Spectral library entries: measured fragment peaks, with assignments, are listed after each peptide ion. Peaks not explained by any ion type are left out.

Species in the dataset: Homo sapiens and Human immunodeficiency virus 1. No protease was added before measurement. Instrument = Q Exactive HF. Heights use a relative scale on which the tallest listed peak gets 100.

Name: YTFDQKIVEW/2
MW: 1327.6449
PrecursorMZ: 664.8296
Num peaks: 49
101.071 8 Q immonium
102.055 7 E immonium
120.081 66 F immonium
136.076 100 Y immonium
159.092 21 W immonium
185.165 4 internal IV-28
201.123 10 internal VE-28
205.097 72 y1
213.160 5 internal IV
221.128 10 internal TF-28
229.118 11 internal VE
235.108 4 internal FD-28
237.123 84 a2
244.093 6 internal DQ
247.108 22 b2-18
249.123 4 internal TF
257.161 4 internal QK
263.103 6 internal FD
265.118 45 b2
316.129 90 y2-18
334.140 10 y2
364.150 3 internal TFD
370.245 4 internal QKI
372.188 4 internal DQK
391.161 11 internal FDQ
394.176 6 b3-18
469.314 3 internal QKIV
470.298 5 internal KIVE
485.272 8 internal DQKI
492.209 4 internal TFDQ
519.256 9 internal FDQK
527.214 6 b4
637.260 4 b5-18
655.271 7 b5
674.387 11 y5
783.366 9 b6
785.418 5 y6-17
802.446 10 y6
868.454 2 a7
878.439 11 b7-18
896.451 25 b7
917.471 19 y7
967.524 3 a8
977.505 4 b8-18
995.519 23 b8
1064.540 27 y8
1106.550 3 b9-18
1124.561 13 b9
1165.584 5 y9
Chance of being right: 99%

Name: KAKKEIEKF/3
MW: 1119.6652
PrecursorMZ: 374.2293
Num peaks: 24
84.044 2 E-18 immonium
84.081 100 K-17 immonium
86.096 12 L/I immonium
102.055 3 E immonium
120.080 71 F immonium
166.086 21 y1
183.112 3 b2-17
200.139 9 b2
294.181 10 y2
405.212 4 y3-18
405.738 3 b7-17(2+)
423.223 3 y3
439.301 8 b4-17
478.298 3 b8(2+)
536.306 2 y4
647.338 2 y5-18
665.349 3 y5
793.443 6 y6
810.469 3 b7-17
827.495 19 b7
921.539 8 y7
938.563 8 b8-17
992.574 43 y8
1120.668 33 p
Chance of being right: 99%